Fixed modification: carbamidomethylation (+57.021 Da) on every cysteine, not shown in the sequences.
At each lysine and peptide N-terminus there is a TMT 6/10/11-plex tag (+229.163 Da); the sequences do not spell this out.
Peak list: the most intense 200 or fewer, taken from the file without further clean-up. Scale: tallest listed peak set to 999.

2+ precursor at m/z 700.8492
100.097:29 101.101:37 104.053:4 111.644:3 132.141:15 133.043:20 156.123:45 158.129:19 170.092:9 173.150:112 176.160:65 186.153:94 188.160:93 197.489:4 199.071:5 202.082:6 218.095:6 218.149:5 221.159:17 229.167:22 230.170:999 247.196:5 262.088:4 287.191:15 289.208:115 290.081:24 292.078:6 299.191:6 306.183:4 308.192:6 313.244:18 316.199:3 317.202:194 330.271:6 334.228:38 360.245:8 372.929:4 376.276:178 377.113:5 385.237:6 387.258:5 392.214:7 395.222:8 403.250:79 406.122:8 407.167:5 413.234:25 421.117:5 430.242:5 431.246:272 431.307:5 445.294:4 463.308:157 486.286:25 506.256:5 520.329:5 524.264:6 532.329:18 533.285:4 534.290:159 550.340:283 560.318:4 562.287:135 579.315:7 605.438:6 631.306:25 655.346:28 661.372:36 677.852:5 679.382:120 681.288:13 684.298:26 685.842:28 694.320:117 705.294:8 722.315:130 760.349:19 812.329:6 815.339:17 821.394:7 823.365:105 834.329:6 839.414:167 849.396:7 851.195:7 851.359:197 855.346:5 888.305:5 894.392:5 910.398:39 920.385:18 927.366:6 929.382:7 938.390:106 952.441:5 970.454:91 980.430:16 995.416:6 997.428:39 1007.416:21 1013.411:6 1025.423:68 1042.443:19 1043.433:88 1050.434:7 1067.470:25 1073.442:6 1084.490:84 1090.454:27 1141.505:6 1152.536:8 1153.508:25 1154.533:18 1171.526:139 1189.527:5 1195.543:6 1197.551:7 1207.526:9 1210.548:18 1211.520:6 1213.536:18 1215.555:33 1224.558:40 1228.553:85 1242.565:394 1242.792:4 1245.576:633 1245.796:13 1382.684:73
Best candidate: SNMCESSK (0.99)
Chemical formula: C50[13C]8H99N13[15N]2O20S2
Error: -0.2 ppm
Intensity explained: 60%
Bond coverage: 7 of 7
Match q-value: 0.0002
Protein: Interleukin-6 (IL6, P05231)
Annotation:
ion	m/z
imm(M)	104.053
imm(C(cam))	133.043
whole tag	230.170
int CE-CO	262.088
a1	289.208
int CE	290.081
int MC	292.078
b1	317.202
y1	376.276
int CES	377.113
a2	403.250
int NMC	406.122
b2-H2O	413.234
b2	431.246
y2-H2O	445.294
y2	463.308
y3-H2O	532.329
a3	534.290
y3	550.340
b3	562.287
y4-H2O	661.372
y4	679.382
a4	694.320
b4-NH3	705.294
b4	722.315
a5	823.365
b5-NH3	834.329
y5	839.414
b5	851.359
a6	910.398
b6-H2O	920.385
b6	938.390
y6-H2O	952.441
y6	970.454
a7	997.428
b7-H2O	1007.416
b7	1025.423
y7-NH3	1067.470
y7	1084.490

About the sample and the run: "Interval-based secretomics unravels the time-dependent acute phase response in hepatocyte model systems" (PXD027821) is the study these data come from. The sample was sourced from Homo sapiens. Recorded for this sample: material: secretome (cell culture supernatant). Protein cleavage by trypsin. Instrument | Q Exactive.